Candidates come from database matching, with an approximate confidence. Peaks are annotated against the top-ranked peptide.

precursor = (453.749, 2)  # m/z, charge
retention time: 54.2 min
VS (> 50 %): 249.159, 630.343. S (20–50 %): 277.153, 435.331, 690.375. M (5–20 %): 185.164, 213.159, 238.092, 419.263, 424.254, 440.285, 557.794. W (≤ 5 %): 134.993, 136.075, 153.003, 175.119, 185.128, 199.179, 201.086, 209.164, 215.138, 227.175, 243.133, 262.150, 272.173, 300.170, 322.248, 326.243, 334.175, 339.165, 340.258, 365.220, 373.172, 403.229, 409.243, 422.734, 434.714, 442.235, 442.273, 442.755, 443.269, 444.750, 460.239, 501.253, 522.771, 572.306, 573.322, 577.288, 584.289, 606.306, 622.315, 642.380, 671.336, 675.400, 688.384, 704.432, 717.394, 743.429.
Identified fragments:
460.239  y4
573.322  y5
630.343  y6
743.429  y7
277.153  b2
334.175  b3
249.159  a2
136.075  Imm-Y
Rank 1: YLGLPSEK
Estimated probability: 0.85
Alternative assignments: none in contention
PTMs: none
Formula: C42H67N9O13
Calculated monoisotopic mass: 905.4858 Da
Explained intensity: 52%
Bonds covered: 4 of 7
Residues the ladder does not order: P5-K8

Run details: The proteins underwent trypsin digestion. For these measurements the instrument was LTQ Orbitrap Velos and fragmentation was done by CID.